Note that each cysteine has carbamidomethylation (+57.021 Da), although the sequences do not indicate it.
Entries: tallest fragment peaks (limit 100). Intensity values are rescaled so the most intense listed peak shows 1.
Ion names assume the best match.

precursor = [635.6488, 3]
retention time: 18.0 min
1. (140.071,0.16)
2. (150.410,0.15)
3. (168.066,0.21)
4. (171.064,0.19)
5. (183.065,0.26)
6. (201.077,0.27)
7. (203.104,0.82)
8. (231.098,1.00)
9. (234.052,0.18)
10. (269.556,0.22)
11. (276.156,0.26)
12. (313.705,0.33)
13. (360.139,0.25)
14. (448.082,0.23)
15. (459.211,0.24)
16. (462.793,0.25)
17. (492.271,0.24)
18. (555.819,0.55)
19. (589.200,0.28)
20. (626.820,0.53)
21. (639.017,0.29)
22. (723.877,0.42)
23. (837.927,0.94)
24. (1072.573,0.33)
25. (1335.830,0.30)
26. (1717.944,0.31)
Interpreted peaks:
y2: 276.16
y3++: 203.10
y12++: 723.88
y14++: 837.93
b2: 231.10
b3: 360.14
b4: 459.21
Best hit: TEEVVEAKKEEEVEEK (0.90)
PTMs: none | Chemical formula: C80H133N19O34 | Intensity explained: 43% | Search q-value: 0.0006 | Order not shown by the fragments: T1-E2, V5-V13, E15-K16

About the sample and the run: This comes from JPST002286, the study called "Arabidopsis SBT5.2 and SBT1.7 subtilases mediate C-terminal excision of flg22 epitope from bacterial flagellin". Sample conditions: organism: Arabidopsis thaliana; strain: Columbia; material: submerged culture medium; genotype: wild type; medium: B5 liquid medium with 1% sucrose; extract: Lys-C/trypsin digest. Enzyme used for proteolysis: trypsin. Instrument used: Q Exactive. Fragmentation used: HCD.